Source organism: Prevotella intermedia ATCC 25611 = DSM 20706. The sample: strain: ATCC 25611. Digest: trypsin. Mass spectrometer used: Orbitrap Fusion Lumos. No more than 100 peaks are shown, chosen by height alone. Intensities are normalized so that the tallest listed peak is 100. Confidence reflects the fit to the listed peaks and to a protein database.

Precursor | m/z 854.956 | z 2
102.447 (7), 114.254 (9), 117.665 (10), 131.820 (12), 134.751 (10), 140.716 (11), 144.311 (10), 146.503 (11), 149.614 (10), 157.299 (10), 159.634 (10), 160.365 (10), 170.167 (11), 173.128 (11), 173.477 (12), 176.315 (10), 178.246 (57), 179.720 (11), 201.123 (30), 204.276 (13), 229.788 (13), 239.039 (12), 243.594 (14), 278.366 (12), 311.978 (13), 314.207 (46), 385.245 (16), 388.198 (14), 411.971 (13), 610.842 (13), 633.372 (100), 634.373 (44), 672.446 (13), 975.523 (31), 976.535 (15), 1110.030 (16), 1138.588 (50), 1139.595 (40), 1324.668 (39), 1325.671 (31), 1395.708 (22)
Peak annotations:
* 633.37 = y5
* 1138.59 = y9
* 314.21 = b3
* 634.37 = y5 isotope
* 1139.60 = y9 isotope
* 1324.67 = y10
* 1325.67 = y10 isotope
* 975.52 = y8
* 201.12 = b2
* 1395.71 = y11
* 385.25 = b4
* 976.54 = y8 isotope
* 173.13 = a2
First choice: SLLAWYNIDPLFTR [strong, 90%]
Modified residues: none | Molecular formula: C82H121N19O21 | Bond coverage: 6 of 13 | Observed mass: 1707.897 Da | Residues the ladder does not order: S1-L2, N7-D9, P10-R14